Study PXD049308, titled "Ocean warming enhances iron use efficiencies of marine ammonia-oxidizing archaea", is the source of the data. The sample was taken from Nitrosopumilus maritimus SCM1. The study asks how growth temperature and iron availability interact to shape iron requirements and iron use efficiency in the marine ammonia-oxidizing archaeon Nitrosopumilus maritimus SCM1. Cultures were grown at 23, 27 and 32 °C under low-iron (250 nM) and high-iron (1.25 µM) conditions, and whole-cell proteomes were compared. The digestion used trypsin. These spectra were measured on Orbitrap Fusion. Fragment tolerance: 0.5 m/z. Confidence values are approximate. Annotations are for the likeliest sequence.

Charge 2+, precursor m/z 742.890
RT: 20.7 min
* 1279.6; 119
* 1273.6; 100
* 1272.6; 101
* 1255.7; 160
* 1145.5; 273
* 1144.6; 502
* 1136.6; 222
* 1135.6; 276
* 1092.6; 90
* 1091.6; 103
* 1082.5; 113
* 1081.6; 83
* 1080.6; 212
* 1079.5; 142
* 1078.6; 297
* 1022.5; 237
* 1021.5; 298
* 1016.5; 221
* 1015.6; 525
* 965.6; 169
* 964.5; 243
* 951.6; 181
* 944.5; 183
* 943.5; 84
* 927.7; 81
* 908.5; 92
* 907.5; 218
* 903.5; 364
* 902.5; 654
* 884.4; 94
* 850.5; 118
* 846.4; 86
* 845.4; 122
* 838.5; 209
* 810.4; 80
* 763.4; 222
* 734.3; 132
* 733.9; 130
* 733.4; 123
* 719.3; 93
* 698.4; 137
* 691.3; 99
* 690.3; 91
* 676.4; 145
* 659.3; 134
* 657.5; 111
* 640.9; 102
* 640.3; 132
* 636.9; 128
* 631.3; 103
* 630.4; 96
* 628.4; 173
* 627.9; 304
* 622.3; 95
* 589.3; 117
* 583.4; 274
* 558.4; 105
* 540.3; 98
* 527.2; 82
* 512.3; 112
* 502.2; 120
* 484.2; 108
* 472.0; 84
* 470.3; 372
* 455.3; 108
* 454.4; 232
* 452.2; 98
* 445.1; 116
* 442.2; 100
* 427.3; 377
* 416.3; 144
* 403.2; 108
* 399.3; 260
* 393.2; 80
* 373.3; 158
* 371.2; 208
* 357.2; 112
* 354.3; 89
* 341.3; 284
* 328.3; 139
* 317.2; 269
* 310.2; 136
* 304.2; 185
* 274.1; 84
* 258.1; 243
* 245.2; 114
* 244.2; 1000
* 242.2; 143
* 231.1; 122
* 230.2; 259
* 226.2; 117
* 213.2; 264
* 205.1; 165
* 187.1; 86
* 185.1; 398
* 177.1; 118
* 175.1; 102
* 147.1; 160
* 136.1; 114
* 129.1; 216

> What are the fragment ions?
| m/z | ion |
|---|---|
| 147.1 | y1 +K |
| 244.2 | y2 +P |
| 357.2 | y3 +I |
| 454.4 | y4 +P |
| 698.4 | y6 +DE |
| 845.4 | y7 +M[Oxidation] |
| 902.5 | y8 +G |
| 1015.6 | y9 +I |
| 1144.6 | y10 +E |
| 1272.6 | y11 +Q |
| 636.9 | y11(2+) |
| 213.2 | b2 +VL |
| 341.3 | b3 +Q |
| 470.3 | b4 +E |
| 640.3 | b6 +IG |
| 129.1 | y1-H2O |
| 226.2 | y2-H2O |
| 627.9 | y11-H2O(2+) |
| 185.1 | a2 |
| 583.4 | y5 or b5 |
| 884.4 | b8-H2O or y8-H2O |
| 733.9 | precursor-H2O(2+) |
| 903.5 | y8 iso1 |
| 1016.5 | y9 iso1 |
| 1145.5 | y10 iso1 |
| 1273.6 | y11 iso1 |

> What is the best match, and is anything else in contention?
VLQEIGM[Oxidation]DEPIPK - 99%

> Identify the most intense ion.
m/z 244.2, ion y2, the last 2 residues (PK), charge 1+.

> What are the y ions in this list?
y1, y2, y3, y4, y6, y7, y8, y9, y10 and y11.